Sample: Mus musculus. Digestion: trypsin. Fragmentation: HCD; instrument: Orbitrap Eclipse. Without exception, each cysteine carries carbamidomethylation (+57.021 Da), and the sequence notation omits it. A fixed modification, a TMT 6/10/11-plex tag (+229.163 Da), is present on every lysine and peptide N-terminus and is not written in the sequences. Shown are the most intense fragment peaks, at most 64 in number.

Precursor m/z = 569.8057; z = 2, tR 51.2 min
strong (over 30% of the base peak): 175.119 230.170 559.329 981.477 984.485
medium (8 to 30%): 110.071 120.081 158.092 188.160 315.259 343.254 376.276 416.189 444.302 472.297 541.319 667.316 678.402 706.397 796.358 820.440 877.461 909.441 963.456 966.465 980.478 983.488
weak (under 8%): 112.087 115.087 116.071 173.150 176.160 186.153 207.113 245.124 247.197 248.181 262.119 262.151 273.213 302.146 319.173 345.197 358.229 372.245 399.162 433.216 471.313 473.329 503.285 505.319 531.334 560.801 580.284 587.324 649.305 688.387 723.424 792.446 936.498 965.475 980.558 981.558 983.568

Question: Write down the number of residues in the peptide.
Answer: A total of 8 residues.

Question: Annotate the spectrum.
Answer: 230.17 = tag ion | 559.33 = b3 | 175.12 = y1 | 472.30 = b2 | 120.08 = imm F | 667.32 = y6 | 158.09 = y1-NH3 | 343.25 = b1 | 315.26 = a1 | 706.40 = b4 | 796.36 = y7 | 678.40 = a4 | 820.44 = b5 | 416.19 = y4-NH3 | 877.46 = b6 | 541.32 = b3-H2O | 444.30 = a2 | 560.80 = precursor-H2O²⁺ | 319.17 = y3 | 302.15 = y3-NH3 | 531.33 = a3 | 245.12 = y2-NH3 | 580.28 = y5 | 112.09 = imm R-NH3 | 688.39 = b4-H2O | 792.45 = a5 | 433.22 = y4 | 262.15 = y2 | 262.12 = FN internal | 649.31 = y6-H2O

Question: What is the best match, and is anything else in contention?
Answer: LESFNGSR
Probability correct: 99%
Lower-ranked matches: none

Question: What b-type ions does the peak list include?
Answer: b1, b2, b3, b4, b5 and b6.

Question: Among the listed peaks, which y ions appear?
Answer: y1, y2, y3, y4, y5, y6 and y7.

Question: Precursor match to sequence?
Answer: The m/z calculates to 569.8063, so the error is -1.1 ppm.

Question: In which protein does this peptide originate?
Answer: BRISC and BRCA1-A complex member 1 (Babam1, Q3UI43), residues 114 to 121.